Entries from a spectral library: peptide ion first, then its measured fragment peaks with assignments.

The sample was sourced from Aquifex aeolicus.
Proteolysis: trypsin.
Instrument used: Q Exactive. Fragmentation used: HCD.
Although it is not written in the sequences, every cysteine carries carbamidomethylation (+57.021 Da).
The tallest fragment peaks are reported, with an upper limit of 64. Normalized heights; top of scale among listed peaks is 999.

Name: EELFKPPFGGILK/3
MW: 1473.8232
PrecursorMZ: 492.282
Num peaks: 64
167.081 70
168.066 27
175.118 52
181.133 26
185.164 27
187.107 20
195.076 118
197.129 25
199.180 35
213.087 122
215.138 53 int EL-28
217.133 21 int PF-28
223.071 24
226.154 40 int KP
228.134 114 int GGI
231.097 160 a2
231.148 35
233.164 153 int LF-28
235.107 21
241.082 154 b2-18
243.133 21 int EL
245.129 22 int PF
254.149 20
259.092 127 b2
260.196 116 y2
261.159 44 int LF
276.170 218 int FK
278.185 20
326.172 34
341.216 21 int GGIL
347.208 31
354.166 81 b3-18
359.171 28 int PFGG
366.226 75 y7^2+
414.752 534 y8^2+
421.995 20
430.302 30 y4
458.237 21
469.796 33
472.259 21
473.244 25
478.799 216 y9^2+
487.323 261 y5
501.235 64 b4-18
552.334 21 y10^2+
569.311 72 int PPFGGI
585.341 20 int PFGGIL
597.337 23
608.883 21
629.330 59 b5-18
634.392 128 y6
674.386 24
682.390 71
683.408 21
697.409 33
700.403 52
708.371 29
721.424 32
726.382 225 b6-18
728.386 22
731.444 299 y7
810.491 70
828.497 999 y8
956.592 44 y9
Assignment confidence: 99%

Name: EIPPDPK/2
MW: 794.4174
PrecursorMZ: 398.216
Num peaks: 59
150.055 27
157.134 28
158.093 34
164.082 30
166.062 116
170.118 46
175.015 18
175.119 104
181.109 218
183.113 23
183.150 64
192.077 220
197.129 324
201.123 22
208.971 18
209.104 503
211.144 29
213.088 46
215.139 647 a2
225.124 61 b2-18
226.156 94 y2-18
227.102 36
228.134 34
238.155 45
243.135 65 b2
244.166 850 y2
261.157 26
262.130 21
277.123 15
277.153 59 y5^2+
280.140 77
293.665 19
299.172 31
309.101 17
310.140 999 int PPD
324.672 22
326.170 20
335.696 15
342.190 203
356.191 16
359.195 23 y3
360.222 22
362.217 340
380.216 126
381.177 18
385.217 28
385.924 17
402.246 63
422.173 61
425.206 46
456.245 93 y4
458.225 17
515.330 226
535.288 55 y5-18
553.298 785 y5
555.293 25
586.375 837
633.304 23
683.372 82
Assignment confidence: 98%

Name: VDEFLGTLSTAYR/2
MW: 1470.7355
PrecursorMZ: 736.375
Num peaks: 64
169.097 26
175.119 51 y1
185.163 13
187.108 67 a2
189.086 16 int ST
215.102 249 b2
215.135 13
217.082 68 int DE-28
219.147 13
229.118 16
231.114 23
233.164 40 int FL-28
245.076 105 int DE
249.122 47 int EF-28
254.148 13
261.160 44 int FL
277.118 80 int EF
316.150 43 a3
317.149 14
321.154 13 y2-17
326.133 13 b3-18
328.188 15
338.182 23 y2
344.145 289 b3
346.139 12
364.149 13
372.191 17
374.134 18 int DEF-18
392.145 189 int DEF
409.218 28 y3
412.208 28
445.208 37
446.201 16
463.218 58 a4
491.213 95 b4
505.228 54 int DEFL
510.265 54 y4
559.278 27
576.302 35 a5
597.298 195 y5
604.294 15 b5
710.383 150 y6
722.374 18
744.354 13 b7-18
811.430 163 y7
850.443 108 y8-18
868.451 999 y8
878.461 29
916.538 12
918.489 21
932.529 23
948.451 23
963.532 50 y9-18
981.535 434 y9
1007.498 16
1008.486 15
1017.542 14
1061.541 14
1110.594 19 y10-18
1128.604 159 y10
1154.573 19
1239.637 14 y11-18
1257.652 50 y11
1372.676 47 y12
Assignment confidence: 99%

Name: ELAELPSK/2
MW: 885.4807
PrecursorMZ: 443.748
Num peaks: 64
155.082 15
157.097 24 int PS-28
157.134 54 int LA-28
158.092 16
170.118 20
173.092 83 int AE-28
175.119 77
183.149 24 int LP-28
184.061 19
185.092 46 int PS
185.128 30 int LA
185.166 12
197.128 455
201.087 340 int AE
201.123 29
203.102 25
207.113 327
211.144 29 int LP
215.139 422 a2
216.138 46
225.123 104 b2-18
229.118 17
234.145 157 y2
235.108 68
242.150 27
243.134 72 b2
244.130 13
245.124 26
262.151 28
268.165 80
279.097 45
290.147 13
296.160 121 b3-18
298.176 14 int LPS
305.166 21
310.176 16
313.188 81 y3-18
313.681 17 y6-18^2+
314.168 56 b3
316.186 12
322.683 26 y6^2+
331.197 999 y3
350.134 55
378.205 24
392.184 16
397.209 23
403.233 17
408.190 30
425.210 174
426.271 47 y4-18
516.313 40
538.298 163
555.314 98 y5-18
573.323 227 y5
626.347 38 y6-18
635.314 19
644.361 533 y6
653.325 473
701.333 29
756.385 35
757.444 16 y7
772.388 16
773.408 28
816.393 42
Assignment confidence: 99%

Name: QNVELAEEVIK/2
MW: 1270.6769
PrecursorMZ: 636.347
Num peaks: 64
173.092 87
181.060 79
185.163 76
187.143 87
197.128 140
199.181 77
200.139 130
201.086 96
202.086 96
215.138 176
225.097 136 b2-18
226.082 118 b2-17
226.154 89
228.135 83
229.119 89
235.144 76
243.108 129 b2
244.092 82
244.165 397
249.158 81
260.197 139 y2
265.118 907
280.129 168
293.113 999
297.154 198
324.166 77 b3-18
325.150 185 b3-17
326.173 75
344.181 68
345.215 264
407.156 115
429.196 87 int AEEV
454.195 114 b4-17
462.237 136
488.308 82 y4
520.242 116
528.254 80
528.761 122
542.282 72
603.304 118
617.351 85 y5
627.339 346 prec-18^2+
633.319 69
688.388 427 y6
691.375 77
701.380 192
753.396 97
801.471 283 y7
811.400 91
812.410 111
817.397 84
864.446 403
895.425 97
930.513 357 y8
931.504 121
977.525 344
978.531 365
994.485 105 b9-18
1029.591 129 y9
1055.533 135
1106.578 71
1107.581 136
1108.568 88
1156.576 92
Assignment confidence: 99%

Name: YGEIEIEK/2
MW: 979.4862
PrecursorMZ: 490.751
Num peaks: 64
157.097 38
159.091 47
169.133 59
171.113 52
175.119 48
183.112 33
187.072 51 int GE
187.108 44
193.097 137 a2
197.128 352
200.139 102
201.123 53
204.065 33
215.104 80
215.139 249 int EI-28
218.150 52
221.092 280 b2
225.123 88 int EI-18
228.134 40
235.107 268
240.134 79
243.134 151 int EI
251.103 58
258.145 174 y2-18
263.102 123
276.155 250 y2
279.098 44
288.203 63
300.156 68 int GEI
322.193 48
325.224 60
350.135 224 b3
372.175 64 int EIE
389.239 278 y3
419.997 84
420.992 72
429.197 169 int GEIE
435.233 48
460.276 172
463.222 41 b4
484.302 87
500.275 66 y4-18
514.289 33
518.285 161 y4
542.282 53
548.348 54
558.243 38
559.287 49
597.285 55
623.343 89
631.366 259 y5
643.377 140
668.346 33
695.351 76
738.362 204
742.395 78 y6-18
753.463 55
759.380 49
760.407 246 y6
771.476 47
799.418 51 y7-18
817.429 999 y7
823.376 71
967.594 59
Assignment confidence: 99%